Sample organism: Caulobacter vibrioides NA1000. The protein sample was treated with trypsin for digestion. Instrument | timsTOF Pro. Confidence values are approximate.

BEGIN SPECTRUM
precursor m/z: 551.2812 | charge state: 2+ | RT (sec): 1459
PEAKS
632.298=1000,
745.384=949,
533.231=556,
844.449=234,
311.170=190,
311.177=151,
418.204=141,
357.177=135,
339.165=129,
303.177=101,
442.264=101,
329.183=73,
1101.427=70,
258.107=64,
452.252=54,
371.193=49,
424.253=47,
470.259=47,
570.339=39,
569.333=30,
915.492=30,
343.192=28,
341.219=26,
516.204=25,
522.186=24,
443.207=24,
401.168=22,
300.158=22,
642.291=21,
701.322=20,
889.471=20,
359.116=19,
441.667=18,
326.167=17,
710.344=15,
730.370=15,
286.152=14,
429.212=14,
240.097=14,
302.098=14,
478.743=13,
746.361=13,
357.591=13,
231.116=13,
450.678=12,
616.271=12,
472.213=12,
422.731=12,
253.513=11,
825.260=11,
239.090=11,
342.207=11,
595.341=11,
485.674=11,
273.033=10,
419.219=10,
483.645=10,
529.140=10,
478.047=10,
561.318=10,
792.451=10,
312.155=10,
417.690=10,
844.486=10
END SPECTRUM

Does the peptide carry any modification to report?
No modification to report.

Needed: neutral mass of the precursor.
By the relation M = (m/z − 1.00728) × 2, M is 1100.548 Da.

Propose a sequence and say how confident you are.
EGAVLVDDAGR (high)

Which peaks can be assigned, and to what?
240.097 b3-H2O+, 258.107 b3+, 286.152 y3-NH3+, 302.098 int. DDA, 303.177 y3+, 329.183 a4+, 339.165 b4-H2O+, 341.219 int. GAVL, 357.177 b4+, 401.168 int. VDDA, 418.204 y4+, 422.731 y8++, 442.264 a5+, 452.252 b5-H2O+, 470.259 b5+, 516.204 y5-NH3+, 533.231 y5+, 569.333 b6+, 632.298 y6+, 745.384 y7+, 844.449 y8+, 915.492 y9+

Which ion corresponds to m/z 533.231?
Ion: y5+. m/z: 533.231. Corresponds to the last 5 residues (DDAGR), charge 1+.